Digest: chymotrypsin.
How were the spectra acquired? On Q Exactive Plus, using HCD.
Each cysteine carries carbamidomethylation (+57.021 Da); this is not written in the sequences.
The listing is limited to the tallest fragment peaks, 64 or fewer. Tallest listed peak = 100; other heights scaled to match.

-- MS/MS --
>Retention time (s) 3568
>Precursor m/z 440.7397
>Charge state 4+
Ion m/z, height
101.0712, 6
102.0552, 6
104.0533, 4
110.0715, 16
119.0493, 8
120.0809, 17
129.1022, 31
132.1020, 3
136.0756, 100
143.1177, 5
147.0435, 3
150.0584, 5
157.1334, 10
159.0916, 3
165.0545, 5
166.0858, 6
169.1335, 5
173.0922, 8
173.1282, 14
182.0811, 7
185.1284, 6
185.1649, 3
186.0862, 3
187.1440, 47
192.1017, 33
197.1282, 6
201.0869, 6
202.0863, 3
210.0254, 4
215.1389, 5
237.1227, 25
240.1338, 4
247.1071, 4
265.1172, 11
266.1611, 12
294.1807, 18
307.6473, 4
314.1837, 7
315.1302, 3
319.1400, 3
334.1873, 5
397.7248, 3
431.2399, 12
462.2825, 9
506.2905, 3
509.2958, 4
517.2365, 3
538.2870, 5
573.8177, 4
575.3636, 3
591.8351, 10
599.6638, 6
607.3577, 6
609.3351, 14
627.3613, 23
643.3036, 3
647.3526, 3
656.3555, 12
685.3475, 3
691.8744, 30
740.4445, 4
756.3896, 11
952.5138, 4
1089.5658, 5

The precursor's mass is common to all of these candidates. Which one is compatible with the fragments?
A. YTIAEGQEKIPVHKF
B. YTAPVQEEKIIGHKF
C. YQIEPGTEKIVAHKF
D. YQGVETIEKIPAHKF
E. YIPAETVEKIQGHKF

Chosen: A (YTIAEGQEKIPVHKF). Matched b and y ions: 10 for A, 4 for B, 3 for C, 3 for D and 3 for E.

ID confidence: 0.99
Assigned peaks:
immonium Y	136.08
internal TI-28	187.14
y12(2+)	691.87
a2	237.12
y5	627.36
y2	294.18
immonium F	120.08
immonium H	110.07
internal HK	266.16
y3	431.24
y11(2+)	656.36
b2	265.12
internal IA-28	157.13
y10(2+)	591.84
internal PVHK	462.28
internal AE-28	173.09
y5(2+)	314.18
internal AE	201.09
immonium E	102.06
internal PV	197.13
immonium Q	101.07
internal IA	185.13
y1	166.09
internal TI	215.14
internal PV-28	169.13
internal PVH	334.19
b2-18	247.11
y6	740.44
y11-18(2+)	647.35
internal GQ	186.09
internal EGQ	315.13